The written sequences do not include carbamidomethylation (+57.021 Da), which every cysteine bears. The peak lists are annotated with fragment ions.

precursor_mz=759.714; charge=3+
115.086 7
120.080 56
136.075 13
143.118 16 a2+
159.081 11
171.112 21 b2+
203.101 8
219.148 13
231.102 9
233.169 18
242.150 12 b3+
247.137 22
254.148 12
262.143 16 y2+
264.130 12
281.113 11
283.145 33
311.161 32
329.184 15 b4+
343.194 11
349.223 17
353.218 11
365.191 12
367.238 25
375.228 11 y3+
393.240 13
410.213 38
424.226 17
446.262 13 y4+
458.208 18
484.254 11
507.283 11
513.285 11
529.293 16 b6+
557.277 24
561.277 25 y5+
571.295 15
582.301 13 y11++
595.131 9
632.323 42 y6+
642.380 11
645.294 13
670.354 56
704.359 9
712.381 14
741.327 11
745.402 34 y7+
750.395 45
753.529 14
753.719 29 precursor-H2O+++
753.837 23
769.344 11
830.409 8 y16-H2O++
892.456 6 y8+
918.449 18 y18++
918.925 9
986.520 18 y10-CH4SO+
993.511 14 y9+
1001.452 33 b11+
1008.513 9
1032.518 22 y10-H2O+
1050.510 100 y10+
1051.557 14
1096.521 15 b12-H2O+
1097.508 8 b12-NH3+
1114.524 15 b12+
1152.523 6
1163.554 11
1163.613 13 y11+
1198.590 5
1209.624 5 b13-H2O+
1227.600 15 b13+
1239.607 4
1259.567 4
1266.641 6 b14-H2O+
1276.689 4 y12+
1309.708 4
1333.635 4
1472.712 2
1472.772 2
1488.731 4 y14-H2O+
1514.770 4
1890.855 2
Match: AVASISAGNDDLIGTM[+15.9949]IADAIDK (99%)
Mods: oxidation on M16
Calculated mass: 2276.1206 Da
Share of listed intensity explained: 42%
Bonds covered: 16 of 22
Precursor neutral mass: 2276.120 Da
Residues whose order the peaks leave open: A1-V2, A7-D11, D22-K23

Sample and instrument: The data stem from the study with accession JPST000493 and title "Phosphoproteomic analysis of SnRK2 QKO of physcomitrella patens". Recorded for this sample: organism: Physcomitrella patens. The digesting enzyme was trypsin. Source instrument: TripleTOF 5600.